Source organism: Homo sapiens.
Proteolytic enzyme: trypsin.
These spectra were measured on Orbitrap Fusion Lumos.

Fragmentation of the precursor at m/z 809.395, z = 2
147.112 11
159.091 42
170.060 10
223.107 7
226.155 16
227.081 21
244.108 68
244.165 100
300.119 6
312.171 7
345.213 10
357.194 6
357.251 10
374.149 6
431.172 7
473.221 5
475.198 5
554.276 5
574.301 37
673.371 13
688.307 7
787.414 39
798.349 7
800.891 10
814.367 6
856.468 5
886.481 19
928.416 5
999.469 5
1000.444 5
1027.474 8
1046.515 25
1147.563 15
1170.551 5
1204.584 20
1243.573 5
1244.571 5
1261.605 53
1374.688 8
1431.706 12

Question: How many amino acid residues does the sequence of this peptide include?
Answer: Its length is 15 residues.

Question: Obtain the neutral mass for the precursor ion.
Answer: From (m/z − 1.00728) × 2 we get 1616.775 Da.

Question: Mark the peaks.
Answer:
y2: 244.165
b2: 244.108
y12: 1261.605
imm. W: 159.091
y7: 787.414
y5: 574.301
y9: 1046.515
y11: 1204.584
y8: 886.481
y2-H2O: 226.155
y10: 1147.563
y6: 673.371
y14: 1431.706
y1: 147.112
parent-NH3++: 800.891
y3: 357.251
y13: 1374.688
b10-NH3: 1027.474
internal NVGC(cam): 431.172
b3: 357.194
internal C(cam)VN: 374.149
internal TC(cam)VN: 475.198
b6-H2O: 554.276
y12-NH3: 1244.571
internal C(cam)VNV: 473.221

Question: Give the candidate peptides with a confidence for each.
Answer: WGLGGTC(cam)VNVGC(cam)IPK
Reliability: very high

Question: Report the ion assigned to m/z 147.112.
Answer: The signal at m/z 147.112 corresponds to y1, namely the last residue (K), charge 1+.

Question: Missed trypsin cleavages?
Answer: Count: 0.

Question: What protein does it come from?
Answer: Thioredoxin reductase 2, mitochondrial (TXNRD2, Q9NNW7), residues 80 to 94 (not unique: other genes encoding it, 2).

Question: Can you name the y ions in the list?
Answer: y1, y2, y3, y5, y6, y7, y8, y9, y10, y11, y12, y13 and y14.